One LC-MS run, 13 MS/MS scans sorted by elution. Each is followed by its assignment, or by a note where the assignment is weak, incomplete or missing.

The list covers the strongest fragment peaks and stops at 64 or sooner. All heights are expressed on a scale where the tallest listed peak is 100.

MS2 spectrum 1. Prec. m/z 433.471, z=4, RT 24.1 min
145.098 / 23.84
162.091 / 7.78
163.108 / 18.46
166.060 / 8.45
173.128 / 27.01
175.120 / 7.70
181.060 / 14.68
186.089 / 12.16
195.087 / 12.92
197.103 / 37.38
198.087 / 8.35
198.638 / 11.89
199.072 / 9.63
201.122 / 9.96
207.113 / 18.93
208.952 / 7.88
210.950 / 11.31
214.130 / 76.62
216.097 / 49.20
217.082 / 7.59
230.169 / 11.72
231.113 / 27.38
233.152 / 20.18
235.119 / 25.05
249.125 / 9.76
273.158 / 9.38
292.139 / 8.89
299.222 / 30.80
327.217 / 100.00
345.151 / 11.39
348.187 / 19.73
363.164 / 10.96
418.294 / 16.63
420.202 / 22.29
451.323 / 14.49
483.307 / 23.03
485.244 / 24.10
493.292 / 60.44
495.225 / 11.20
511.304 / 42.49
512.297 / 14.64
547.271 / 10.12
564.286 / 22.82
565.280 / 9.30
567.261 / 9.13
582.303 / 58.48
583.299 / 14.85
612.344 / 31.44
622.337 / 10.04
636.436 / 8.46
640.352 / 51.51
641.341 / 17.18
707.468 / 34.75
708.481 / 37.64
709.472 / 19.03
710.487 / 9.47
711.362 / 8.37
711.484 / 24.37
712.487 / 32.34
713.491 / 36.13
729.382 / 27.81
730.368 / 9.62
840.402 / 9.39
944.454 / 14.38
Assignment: no peptide assigned

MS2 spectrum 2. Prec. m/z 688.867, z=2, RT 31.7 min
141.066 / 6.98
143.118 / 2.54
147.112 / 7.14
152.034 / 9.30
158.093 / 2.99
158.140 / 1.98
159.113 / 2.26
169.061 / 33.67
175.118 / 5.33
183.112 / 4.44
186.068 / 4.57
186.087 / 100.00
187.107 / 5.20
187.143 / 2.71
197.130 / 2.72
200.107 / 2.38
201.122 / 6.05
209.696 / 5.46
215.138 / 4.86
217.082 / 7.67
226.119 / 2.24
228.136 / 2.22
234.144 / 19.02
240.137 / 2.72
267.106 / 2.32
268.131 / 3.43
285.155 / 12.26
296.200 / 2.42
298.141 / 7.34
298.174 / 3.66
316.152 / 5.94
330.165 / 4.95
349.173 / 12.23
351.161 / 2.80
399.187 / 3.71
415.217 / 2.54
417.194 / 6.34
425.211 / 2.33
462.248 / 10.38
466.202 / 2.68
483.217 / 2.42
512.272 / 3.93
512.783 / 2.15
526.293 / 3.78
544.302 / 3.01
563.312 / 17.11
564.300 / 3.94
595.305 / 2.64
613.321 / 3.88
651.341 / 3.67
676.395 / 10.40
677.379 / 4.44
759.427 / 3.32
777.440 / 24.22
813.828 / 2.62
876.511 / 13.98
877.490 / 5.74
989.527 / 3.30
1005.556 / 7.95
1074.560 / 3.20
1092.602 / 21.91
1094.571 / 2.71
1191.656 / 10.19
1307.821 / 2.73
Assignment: GQVSEVTLTLDSK (near certain, 99%)
Elemental formula: C58H101N15O23
Assignments: y1 147.112 | y2 234.144 | y3 349.173 | y4 462.248 | y5 563.312 | y6 676.395 | y7 777.440 | y8 876.511 | y9 1005.556 | y11 1191.656 | b2 186.087 | b3 285.155 | y7-H2O 759.427 | y10-H2O 1074.560 | y12-H2O++ 651.341 | b2-NH3 169.061 | b3-NH3 268.131 | b5-H2O 483.217 | a2 158.093 | internal VS-CO 159.113 | internal VT-H2O 183.112 | internal VS 187.107 | internal TL-CO 187.143 | internal TL-H2O 197.130 | internal VT 201.122 | internal TL 215.138 | internal SE 217.082 | internal QV 228.136 | internal VSE-H2O 298.141 | internal VSE 316.152 | internal EVT 330.165

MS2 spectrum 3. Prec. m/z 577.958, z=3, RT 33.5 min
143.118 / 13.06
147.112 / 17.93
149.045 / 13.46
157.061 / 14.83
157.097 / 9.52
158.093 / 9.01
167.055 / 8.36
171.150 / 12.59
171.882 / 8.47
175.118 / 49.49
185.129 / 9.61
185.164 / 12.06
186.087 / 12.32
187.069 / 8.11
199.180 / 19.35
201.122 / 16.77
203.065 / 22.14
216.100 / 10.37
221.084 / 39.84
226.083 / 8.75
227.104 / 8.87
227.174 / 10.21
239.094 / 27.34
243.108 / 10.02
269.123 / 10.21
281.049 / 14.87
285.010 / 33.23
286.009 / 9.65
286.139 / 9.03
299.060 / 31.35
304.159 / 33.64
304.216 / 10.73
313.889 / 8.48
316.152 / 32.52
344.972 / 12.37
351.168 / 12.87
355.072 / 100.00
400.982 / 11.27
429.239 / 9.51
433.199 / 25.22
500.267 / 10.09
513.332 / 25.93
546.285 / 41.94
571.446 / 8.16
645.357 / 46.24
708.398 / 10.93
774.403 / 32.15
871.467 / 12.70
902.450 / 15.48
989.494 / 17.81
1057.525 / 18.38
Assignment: SDLLANQSQEVLEER via the M+1 peak (near certain, 98%)
Elemental formula: C71H119N21O29
Assignments: y1 175.118 | y2 304.159 | y3 433.199 | y4 546.285 | y5 645.357 | y6 774.403 | y7 902.450 | y8 989.494 | b2 203.065 | b3 316.152 | b4 429.239 | b5 500.267 | y1-NH3 158.093

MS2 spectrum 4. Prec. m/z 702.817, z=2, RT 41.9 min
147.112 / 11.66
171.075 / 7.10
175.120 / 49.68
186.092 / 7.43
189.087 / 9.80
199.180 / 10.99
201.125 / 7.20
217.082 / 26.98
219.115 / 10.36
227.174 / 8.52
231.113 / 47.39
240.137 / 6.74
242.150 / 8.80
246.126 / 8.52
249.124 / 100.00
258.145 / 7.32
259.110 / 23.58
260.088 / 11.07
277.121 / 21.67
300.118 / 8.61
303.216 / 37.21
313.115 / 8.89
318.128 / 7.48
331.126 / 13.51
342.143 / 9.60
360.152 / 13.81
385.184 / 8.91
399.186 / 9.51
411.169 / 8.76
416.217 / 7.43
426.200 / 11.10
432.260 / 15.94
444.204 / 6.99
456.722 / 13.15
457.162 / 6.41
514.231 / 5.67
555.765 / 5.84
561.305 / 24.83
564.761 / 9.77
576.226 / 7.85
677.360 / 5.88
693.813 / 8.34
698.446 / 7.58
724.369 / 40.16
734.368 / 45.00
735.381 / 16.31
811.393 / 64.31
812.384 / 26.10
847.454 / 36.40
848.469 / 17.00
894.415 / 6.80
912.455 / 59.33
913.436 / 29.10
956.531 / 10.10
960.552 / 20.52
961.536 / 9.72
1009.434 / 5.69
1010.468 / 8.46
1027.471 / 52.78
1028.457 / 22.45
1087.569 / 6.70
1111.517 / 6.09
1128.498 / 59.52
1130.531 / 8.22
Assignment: EFTDTSYEEKR (near certain, 99%)
Elemental formula: C60H89N15O24
Assignments: y1 175.120 | y2 303.216 | y3 432.260 | y4 561.305 | y5 724.369 | y6 811.393 | y7 912.455 | y7++ 456.722 | y8 1027.471 | y8++ 514.231 | y9 1128.498 | y9++ 564.761 | b2 277.121 | y7-H2O 894.415 | y8-NH3 1010.468 | y9-NH3 1111.517 | y9-H2O++ 555.765 | b2-H2O 259.110 | b3-H2O 360.152 | b5-H2O 576.226 | a2 249.124 | parent-H2O++ 693.813 | internal TS 189.087 | internal TD 217.082 | internal EK-H2O 240.137 | internal EK 258.145

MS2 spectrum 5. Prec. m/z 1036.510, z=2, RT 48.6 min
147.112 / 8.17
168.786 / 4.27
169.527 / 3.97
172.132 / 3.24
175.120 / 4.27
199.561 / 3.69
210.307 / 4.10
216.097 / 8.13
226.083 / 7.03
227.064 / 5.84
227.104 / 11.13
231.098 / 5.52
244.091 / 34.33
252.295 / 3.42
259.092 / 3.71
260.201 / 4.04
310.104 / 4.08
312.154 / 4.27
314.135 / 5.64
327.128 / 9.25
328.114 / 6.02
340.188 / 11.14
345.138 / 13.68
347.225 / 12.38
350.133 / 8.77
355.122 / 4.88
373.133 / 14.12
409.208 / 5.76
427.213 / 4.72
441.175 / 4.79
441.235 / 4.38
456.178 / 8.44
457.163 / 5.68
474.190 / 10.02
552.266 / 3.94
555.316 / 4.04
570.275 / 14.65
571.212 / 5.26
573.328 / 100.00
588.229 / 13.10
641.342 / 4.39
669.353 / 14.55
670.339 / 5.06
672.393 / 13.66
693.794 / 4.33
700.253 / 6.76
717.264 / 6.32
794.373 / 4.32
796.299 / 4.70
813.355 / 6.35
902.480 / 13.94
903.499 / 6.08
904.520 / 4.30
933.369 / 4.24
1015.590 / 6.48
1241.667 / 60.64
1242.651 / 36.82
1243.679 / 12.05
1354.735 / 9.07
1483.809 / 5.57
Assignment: DQTNEELPEITEVPESIK via the M+1 peak (near certain, 99%)
Elemental formula: C88H143N21O36
Assignments: y1 147.112 | y2 260.201 | y3 347.225 | y5 573.328 | y6 672.393 | y8 902.480 | y11 1241.667 | y12 1354.735 | y13 1483.809 | b2 244.091 | b3 345.138 | b5 588.229 | b6 717.264 | y5-H2O 555.316 | y12-NH3++ 669.353 | b2-H2O 226.083 | b2-NH3 227.064 | b3-H2O 327.128 | b3-NH3 328.114 | b4-H2O 441.175 | b6-NH3 700.253 | a2 216.097 | internal PE 227.104 | internal TE 231.098 | internal EE 259.092 | internal PES 314.135 | internal ELP 340.188 | internal NEE-H2O 355.122 | internal NEE 373.133 | internal PEIT 441.235 | internal PEITE 570.275

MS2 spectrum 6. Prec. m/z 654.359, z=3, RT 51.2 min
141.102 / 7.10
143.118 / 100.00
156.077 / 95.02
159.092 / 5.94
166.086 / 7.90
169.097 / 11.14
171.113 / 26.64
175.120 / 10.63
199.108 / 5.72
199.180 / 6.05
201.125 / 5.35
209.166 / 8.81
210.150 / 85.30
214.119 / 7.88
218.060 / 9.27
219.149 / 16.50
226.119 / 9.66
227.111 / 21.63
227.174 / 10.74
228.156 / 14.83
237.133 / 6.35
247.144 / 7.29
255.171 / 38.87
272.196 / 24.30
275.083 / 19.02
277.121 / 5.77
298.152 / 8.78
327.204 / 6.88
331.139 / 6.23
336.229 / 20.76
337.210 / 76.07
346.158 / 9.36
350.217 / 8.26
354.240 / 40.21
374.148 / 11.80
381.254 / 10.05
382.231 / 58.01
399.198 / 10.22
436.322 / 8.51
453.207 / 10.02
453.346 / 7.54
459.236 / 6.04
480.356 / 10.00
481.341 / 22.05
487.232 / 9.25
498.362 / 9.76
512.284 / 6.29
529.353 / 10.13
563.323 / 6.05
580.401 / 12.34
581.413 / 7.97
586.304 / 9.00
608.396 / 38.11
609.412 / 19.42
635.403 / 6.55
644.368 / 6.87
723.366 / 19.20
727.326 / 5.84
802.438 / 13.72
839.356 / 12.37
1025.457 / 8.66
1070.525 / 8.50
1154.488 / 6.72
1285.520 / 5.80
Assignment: ISPGNQYIVSVSADGAILR via the M+1 peak (toss-up, 45%)
Assignments: y1 175.120 | y5 529.353 | y6 644.368 | y8 802.438 | b2 201.125 | y4-NH3++ 228.156

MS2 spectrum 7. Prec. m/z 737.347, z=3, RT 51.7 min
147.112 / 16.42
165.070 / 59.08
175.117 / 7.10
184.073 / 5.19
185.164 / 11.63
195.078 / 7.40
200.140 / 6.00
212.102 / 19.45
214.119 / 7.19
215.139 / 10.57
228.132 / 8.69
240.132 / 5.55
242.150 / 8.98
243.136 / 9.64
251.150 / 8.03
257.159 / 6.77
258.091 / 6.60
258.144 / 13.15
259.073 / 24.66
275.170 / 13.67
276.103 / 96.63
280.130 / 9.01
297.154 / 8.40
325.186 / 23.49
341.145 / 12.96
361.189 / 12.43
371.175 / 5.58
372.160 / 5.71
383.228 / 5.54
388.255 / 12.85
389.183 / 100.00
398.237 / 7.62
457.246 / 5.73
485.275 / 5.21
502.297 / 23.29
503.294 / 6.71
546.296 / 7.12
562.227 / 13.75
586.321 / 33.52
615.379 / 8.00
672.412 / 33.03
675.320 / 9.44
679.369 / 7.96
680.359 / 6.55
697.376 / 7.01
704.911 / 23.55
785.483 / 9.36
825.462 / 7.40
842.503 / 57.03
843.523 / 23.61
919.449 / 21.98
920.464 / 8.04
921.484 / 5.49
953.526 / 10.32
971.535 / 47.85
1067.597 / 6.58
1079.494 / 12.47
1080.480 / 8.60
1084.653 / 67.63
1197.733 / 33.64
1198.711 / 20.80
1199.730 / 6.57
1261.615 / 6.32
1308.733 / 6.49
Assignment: C(cam)SSNILGSVNVC(cam)GFEPDQVK (likely, 70%); or C(cam)SSNILGSVNVC(cam)GFEPDVQK (long shot, 10%)
Assignments, assuming the first: y1 147.112 | y5 586.321 | y8 919.449 | y9 1079.494 | b5 562.227 | b6 675.320

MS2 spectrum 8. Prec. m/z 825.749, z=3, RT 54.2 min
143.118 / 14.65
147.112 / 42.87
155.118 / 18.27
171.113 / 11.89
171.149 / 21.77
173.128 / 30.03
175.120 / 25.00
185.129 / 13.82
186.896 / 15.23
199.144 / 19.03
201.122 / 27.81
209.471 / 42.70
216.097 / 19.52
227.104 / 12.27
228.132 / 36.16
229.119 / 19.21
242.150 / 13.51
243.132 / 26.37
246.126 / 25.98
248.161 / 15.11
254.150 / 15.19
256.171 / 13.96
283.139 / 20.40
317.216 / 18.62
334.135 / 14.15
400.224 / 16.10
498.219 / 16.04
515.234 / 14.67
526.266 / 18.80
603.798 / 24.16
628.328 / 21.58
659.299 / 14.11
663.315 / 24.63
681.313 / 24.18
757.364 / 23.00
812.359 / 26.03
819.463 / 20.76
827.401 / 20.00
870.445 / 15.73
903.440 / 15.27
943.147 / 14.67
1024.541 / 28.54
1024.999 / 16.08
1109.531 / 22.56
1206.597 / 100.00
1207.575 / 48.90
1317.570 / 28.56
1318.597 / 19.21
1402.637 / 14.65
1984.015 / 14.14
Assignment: LNATN(deam)IELATVQPGQNFHMFTK (toss-up, 50%); or LN(deam)ATNIELATVQPGQNFHMFTK (long shot, 35%)
Assignments, assuming the first: y1 147.112 | y2 248.161 | y4 526.266 | y9 1109.531 | y10++ 603.798 | b2 228.132 | b4 400.224 | b6 628.328 | b7 757.364 | b8 870.445 | y11-NH3++ 659.299 | b5-NH3 498.219 | b10-H2O 1024.541 | internal QPG 283.139 | internal PGQNFH 681.313

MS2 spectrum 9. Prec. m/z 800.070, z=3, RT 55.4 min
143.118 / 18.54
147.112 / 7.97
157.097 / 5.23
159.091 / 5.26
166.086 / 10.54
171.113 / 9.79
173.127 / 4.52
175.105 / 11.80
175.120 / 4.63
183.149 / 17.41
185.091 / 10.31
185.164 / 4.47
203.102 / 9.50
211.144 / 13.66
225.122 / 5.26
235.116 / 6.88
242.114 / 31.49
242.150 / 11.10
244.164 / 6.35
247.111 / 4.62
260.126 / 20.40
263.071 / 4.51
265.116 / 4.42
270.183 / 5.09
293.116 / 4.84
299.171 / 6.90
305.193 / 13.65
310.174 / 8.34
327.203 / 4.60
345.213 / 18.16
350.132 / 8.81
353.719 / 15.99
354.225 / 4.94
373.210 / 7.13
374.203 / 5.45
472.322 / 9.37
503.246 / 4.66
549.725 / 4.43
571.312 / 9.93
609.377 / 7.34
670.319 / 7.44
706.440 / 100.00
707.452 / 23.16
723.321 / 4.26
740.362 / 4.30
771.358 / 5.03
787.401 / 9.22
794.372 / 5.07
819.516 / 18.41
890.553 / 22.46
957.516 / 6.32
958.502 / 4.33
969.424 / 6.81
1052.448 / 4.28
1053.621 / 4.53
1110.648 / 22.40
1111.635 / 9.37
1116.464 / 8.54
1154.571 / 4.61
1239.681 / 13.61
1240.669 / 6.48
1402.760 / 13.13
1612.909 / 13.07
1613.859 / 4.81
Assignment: LQGIEVGHFMGGDVGIYTNVYK via the M+1 peak (very likely, 85%)
Elemental formula: C109H165N27O32S
Assignments: y1 147.112 | y2 310.174 | y6 787.401 | y8 957.516 | b2 242.150 | b3 299.171 | y10-NH3 1154.571 | b2-NH3 225.122 | b15-H2O++ 740.362

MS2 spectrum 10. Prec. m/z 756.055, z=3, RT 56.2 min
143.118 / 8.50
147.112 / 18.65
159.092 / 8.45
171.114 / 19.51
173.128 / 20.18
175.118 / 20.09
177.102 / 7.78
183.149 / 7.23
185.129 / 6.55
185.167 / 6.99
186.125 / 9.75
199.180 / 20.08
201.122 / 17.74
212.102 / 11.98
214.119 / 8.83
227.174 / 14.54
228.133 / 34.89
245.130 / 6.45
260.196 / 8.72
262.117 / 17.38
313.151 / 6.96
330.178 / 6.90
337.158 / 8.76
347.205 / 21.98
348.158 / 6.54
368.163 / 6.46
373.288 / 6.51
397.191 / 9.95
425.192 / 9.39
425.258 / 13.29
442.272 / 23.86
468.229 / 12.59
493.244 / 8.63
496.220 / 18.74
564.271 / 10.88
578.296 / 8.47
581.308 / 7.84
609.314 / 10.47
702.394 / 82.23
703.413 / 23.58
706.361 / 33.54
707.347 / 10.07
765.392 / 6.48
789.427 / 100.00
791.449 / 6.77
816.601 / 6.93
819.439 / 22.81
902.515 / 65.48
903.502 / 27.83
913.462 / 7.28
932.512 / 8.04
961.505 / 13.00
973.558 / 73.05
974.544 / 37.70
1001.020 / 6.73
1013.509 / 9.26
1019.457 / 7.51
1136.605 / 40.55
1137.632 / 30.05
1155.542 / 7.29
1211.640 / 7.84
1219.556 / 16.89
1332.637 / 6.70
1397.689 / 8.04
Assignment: TVM(ox)VGDRLDTDILLGATC(cam)GLK via the M+2 peak (very likely, 90%)
Elemental formula: C95H166N26O33S2
Assignments: y1 147.112 | y2 260.196 | y5 578.296 | y7 706.361 | y8 819.439 | y9 932.512 | b2 201.122 | b3 348.158 | b11 1219.556 | b12 1332.637 | b9-H2O++ 493.244 | a2 173.128

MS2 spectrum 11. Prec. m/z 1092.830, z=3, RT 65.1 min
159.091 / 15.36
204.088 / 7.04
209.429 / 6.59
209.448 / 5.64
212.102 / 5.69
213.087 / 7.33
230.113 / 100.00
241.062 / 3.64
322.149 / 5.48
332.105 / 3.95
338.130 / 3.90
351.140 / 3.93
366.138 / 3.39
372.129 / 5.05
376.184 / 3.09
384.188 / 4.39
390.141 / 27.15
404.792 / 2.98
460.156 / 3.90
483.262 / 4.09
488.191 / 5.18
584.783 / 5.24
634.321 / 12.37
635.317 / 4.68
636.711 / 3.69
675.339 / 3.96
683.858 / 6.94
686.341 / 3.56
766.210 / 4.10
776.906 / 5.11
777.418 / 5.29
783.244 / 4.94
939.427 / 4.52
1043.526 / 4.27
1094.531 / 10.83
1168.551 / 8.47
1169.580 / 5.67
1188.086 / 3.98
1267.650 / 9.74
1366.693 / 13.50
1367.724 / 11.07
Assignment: TPNAVVGHYTQVVWYSSYLVGC(cam)GNAYC(cam)PN (very likely, 90%)
Elemental formula: C147H210N38O44S2
Assignments: y2 230.113 | y3 390.141 | b4 384.188 | b5 483.262 | b11++ 584.783 | b12 1267.650 | b12++ 634.321 | b13 1366.693 | b13++ 683.858 | b14++ 776.906 | y2-H2O 212.102 | y2-NH3 213.087 | b13-NH3++ 675.339 | immonium W 159.091

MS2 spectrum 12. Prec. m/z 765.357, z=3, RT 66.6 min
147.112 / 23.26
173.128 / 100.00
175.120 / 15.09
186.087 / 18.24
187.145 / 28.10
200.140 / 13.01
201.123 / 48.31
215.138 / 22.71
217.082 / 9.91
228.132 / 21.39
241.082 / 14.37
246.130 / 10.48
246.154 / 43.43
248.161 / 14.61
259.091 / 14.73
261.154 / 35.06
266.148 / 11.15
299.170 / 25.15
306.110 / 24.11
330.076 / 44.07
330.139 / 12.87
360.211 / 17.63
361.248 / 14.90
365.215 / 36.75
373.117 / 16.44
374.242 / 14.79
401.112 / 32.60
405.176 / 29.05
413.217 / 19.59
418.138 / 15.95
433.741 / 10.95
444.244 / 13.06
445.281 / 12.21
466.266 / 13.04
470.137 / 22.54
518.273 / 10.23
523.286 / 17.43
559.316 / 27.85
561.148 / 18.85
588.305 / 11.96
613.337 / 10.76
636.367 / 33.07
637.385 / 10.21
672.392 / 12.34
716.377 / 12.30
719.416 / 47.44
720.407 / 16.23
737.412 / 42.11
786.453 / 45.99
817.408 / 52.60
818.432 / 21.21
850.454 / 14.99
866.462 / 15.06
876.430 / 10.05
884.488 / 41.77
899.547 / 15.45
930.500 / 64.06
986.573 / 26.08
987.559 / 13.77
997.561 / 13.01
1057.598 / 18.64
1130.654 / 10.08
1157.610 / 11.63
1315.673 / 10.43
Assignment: C(pyrocam)EGAC(cam)ISAASFNIITQQVDAR (likely, 70%)
Assignments: y1 175.120 | y2 246.154 | y5 588.305 | y6 716.377 | y7 817.408 | y8 930.500 | y10 1157.610 | b3 330.076 | b4 401.112 | b5 561.148 | a4 373.117 | internal EGAC(cam) 418.138

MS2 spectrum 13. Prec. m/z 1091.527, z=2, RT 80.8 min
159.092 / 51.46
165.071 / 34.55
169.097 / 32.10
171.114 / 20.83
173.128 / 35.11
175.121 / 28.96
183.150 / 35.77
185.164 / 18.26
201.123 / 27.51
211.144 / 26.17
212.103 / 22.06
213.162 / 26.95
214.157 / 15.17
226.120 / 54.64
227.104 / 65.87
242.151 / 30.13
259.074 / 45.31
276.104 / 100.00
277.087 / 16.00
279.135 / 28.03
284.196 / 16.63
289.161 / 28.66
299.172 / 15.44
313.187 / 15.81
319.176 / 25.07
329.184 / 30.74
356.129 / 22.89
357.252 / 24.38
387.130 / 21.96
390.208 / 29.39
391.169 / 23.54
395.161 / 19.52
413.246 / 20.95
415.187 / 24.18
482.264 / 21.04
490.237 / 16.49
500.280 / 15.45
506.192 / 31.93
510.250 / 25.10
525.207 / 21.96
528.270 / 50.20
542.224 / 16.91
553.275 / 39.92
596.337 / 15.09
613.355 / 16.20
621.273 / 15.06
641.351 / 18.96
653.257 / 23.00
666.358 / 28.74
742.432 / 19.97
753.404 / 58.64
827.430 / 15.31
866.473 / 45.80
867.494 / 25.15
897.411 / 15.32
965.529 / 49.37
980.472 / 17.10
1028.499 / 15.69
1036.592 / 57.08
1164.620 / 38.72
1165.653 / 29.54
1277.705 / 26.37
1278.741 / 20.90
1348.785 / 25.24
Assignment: IGLEDIWNSLSSVFTEM(ox)QP (very likely, 90%)
Elemental formula: C97H148N22O33S
Assignments: y3 391.169 | b2 171.114 | b3 284.196 | b4 413.246 | b5 528.270 | b6 641.351 | b7 827.430 | b9 1028.499 | y2-H2O 226.120 | y2-NH3 227.104 | b5-H2O 510.250 | a6 613.355 | immonium W 159.092

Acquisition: The sample originates from Homo sapiens. Conditions of this sample: material: spermatozoa; clinical group: healthy normozoospermic fertile. The digest was prepared with trypsin. Which instrument? Q Exactive HF.